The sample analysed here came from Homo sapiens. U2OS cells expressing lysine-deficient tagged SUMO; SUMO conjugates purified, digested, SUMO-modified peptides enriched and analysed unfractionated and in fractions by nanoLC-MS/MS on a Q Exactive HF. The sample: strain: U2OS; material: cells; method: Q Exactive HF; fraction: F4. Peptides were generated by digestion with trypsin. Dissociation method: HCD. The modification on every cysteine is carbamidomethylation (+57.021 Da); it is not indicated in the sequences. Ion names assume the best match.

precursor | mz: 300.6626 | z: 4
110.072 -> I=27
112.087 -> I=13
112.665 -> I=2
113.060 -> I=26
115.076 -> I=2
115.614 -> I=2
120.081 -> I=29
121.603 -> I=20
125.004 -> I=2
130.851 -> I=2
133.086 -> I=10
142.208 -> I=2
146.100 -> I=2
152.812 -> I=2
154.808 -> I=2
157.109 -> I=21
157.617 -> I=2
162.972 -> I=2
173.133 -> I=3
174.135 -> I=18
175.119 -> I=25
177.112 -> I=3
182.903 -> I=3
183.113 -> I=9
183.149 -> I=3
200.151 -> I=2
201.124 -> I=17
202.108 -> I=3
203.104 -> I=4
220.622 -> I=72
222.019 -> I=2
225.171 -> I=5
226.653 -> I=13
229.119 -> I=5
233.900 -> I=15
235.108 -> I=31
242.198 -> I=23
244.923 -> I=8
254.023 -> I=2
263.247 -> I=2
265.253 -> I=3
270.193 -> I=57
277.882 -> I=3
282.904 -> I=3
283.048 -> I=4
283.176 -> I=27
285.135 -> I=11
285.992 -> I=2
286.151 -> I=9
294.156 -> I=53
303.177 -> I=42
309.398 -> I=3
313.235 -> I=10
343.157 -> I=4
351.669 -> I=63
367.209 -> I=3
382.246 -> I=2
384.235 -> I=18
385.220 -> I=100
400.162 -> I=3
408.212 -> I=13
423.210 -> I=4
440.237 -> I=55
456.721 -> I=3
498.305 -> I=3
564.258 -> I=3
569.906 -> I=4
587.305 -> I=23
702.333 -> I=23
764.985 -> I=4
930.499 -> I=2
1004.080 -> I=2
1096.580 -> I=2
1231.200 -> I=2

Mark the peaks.
  175.12 y1 +R
  303.18 y2 +Q
  440.24 y3 +H
  220.62 y3++
  587.31 y4 +F
  294.16 y4++
  702.33 y5 +D
  351.67 y5++
  408.21 y6++ +L
  270.19 b2 +RL
  385.22 b3 +D
  498.31 b4 +L
  157.11 y1-H2O
  286.15 y2-NH3
  423.21 y3-NH3
  343.16 y5-NH3++
  456.72 y7-H2O++
  367.21 b3-H2O
  242.20 a2
  201.12 int(LD-CO)
  229.12 int(LD)
  285.14 int(FH)
  400.16 int(DFH)
  110.07 imm. H
  112.09 imm. R-NH3
  120.08 imm. F

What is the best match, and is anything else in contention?
RLDLDFHQR 0.99

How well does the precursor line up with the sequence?
Calculated m/z 300.6625 implies an error of +0.5 ppm.

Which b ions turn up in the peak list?
b2, b3 and b4.

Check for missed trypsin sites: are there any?
The sequence shows 1: after R1.